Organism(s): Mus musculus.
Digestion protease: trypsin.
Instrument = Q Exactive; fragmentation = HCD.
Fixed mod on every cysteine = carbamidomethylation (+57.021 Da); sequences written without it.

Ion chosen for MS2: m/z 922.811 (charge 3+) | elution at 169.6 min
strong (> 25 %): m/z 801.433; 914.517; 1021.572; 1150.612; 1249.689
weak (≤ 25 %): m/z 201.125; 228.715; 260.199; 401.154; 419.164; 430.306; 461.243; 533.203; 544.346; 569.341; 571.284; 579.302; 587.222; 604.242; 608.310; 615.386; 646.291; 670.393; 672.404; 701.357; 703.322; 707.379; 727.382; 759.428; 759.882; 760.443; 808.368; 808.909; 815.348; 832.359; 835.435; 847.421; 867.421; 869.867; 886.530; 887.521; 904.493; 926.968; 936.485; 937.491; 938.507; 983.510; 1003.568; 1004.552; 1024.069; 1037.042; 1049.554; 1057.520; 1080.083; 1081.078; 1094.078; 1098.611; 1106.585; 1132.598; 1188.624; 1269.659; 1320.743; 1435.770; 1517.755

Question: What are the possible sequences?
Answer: ADRIITMLPSSM(+15.99)NAVEVYSGANGILK
Confidence in the match: 0.99
Alternative assignments: none in contention

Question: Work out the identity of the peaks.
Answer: y2 at 260.199, y4 at 430.306, y5 at 544.346, y6 at 615.386, y7 at 672.404, y8 at 759.428, y10 at 1021.572, y11 at 1150.612, y12 at 1249.689, y13 at 1320.743, y18^2 at 926.968, y19^2 at 983.510, b5 at 569.341, b6 at 670.393, b7 at 801.433, b8 at 914.517, b10 at 1098.611, b14 at 1517.755, b15^2 at 808.909, y9-H2O at 904.493, y10-H2O at 1003.568, y10-NH3 at 1004.552, y11-H2O at 1132.598, int(PSSM(+15.99)) at 419.164, int(PSSM(+15.99)N) at 533.203, int(PSSM(+15.99)NA) at 604.242